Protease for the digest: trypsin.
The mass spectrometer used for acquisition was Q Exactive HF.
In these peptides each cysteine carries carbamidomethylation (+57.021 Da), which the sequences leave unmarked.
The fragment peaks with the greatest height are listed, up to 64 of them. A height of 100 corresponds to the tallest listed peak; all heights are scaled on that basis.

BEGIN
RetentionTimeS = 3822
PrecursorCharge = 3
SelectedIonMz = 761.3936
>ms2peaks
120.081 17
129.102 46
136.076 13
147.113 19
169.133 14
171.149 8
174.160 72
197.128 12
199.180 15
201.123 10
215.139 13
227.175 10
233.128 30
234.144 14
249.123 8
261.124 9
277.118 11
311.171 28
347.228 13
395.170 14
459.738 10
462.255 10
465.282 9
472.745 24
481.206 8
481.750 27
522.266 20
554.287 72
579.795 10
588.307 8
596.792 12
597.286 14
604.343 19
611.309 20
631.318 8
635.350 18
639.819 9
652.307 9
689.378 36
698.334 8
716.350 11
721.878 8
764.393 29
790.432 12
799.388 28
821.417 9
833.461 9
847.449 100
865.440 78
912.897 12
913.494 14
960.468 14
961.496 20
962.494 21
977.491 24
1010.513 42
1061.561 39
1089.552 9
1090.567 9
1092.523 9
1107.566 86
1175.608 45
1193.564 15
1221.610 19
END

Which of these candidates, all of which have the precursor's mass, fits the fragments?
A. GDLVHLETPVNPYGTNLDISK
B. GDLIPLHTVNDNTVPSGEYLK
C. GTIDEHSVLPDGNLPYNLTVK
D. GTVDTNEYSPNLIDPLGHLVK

Option: A; peptide: GDLVHLETPVNPYGTNLDISK.

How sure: secure, 99%
Explained peaks: 129.102 y1-H2O | 136.076 Imm-Y | 147.113 y1 | 169.133 int. PV-CO | 197.128 int. PV | 201.123 int. IS | 233.128 int. PY-CO | 234.144 y2 | 261.124 int. PY | 311.171 int. PVN | 347.228 y3 | 462.255 y4 | 472.745 b9-H2O^2 | 481.750 b9^2 | 522.266 b5 | 554.287 y10^2 | 579.795 b11-NH3^2 | 588.307 b11^2 | 611.309 y11^2 | 635.350 b6 | 689.378 y6 | 764.393 b7 | 790.432 y7 | 847.449 y8 | 865.440 b8 | 962.494 b9 | 1010.513 y9 | 1061.561 b10 | 1089.552 y10-H2O | 1107.566 y10 | 1175.608 b11 | 1221.610 y11